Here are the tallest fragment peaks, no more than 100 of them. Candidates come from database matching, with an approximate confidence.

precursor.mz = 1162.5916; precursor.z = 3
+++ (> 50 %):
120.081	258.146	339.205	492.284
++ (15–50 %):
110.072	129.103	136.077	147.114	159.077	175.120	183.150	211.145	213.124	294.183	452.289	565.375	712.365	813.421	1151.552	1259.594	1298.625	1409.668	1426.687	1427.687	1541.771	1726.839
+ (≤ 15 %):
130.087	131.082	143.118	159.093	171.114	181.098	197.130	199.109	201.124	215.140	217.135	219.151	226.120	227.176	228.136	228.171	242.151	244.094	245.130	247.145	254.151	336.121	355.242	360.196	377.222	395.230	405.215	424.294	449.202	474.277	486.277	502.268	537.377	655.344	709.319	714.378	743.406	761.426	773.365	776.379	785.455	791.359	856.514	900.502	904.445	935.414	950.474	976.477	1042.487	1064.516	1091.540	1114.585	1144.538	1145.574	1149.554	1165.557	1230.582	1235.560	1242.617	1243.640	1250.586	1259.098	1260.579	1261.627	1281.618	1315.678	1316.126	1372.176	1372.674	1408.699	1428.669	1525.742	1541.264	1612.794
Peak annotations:
147.114,y1 +K
294.183,y2 +F
395.230,y3 +T
492.284,y4 +P
655.344,y5 +Y
712.365,y6 +G
813.421,y7 +T
950.474,y8 +H
1064.516,y9 +N
1151.552,y10 +S
1298.625,y11 +F
1426.687,y12 +Q
1525.742,y13 +V
1612.794,y14 +S
1726.839,y15 +N
1091.540,y19 2+
1230.582,y21 2+ +YD
1259.098,y22 2+ +G
1372.176,y24 2+ +LL
1541.264,y27 2+ +PLQ
159.077,b2 +SA
258.146,b3 +V
405.215,b4 +F
502.268,b5 +P
743.406,b7 +LQ
129.103,y1-H2O
130.087,y1-NH3
377.222,y3-H2O
474.277,y4-H2O
1409.668,y12-NH3
1250.586,y22-NH3 2+
1427.687,y25-NH3 2+
131.082,a2
143.118,AV-CO internal
171.114,AV internal
181.098,PT-H2O internal
183.150,PL-CO internal
199.109,PT internal
211.145,PL internal
217.135,FP-CO internal
219.151,VF-CO internal
227.176,LL internal
228.136,IN internal
242.151,LQ internal
244.094,DQ internal
245.130,FP internal
247.145,VF internal
336.121,GYD internal
339.205,PLQ internal
449.202,LGYD internal
452.289,PLQL internal
565.375,PLQLL internal
110.072,imm. H
120.081,imm. F
136.077,imm. Y
1259.594,y22 2+ iso1
1372.674,y24 2+ iso1
1541.771,y27 2+ iso1
Best match: SAVFPLQLLGYDVDQINSVQFSNHTGYPTFK [0.90]
Modifications: none
Theoretical neutral mass: 3484.7303 Da
Mass error: +6.5 ppm
Explained intensity: 75%
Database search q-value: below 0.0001
Neutral mass: 3484.753 Da

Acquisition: The enzyme used for digestion was trypsin. Fragmentation type: HCD.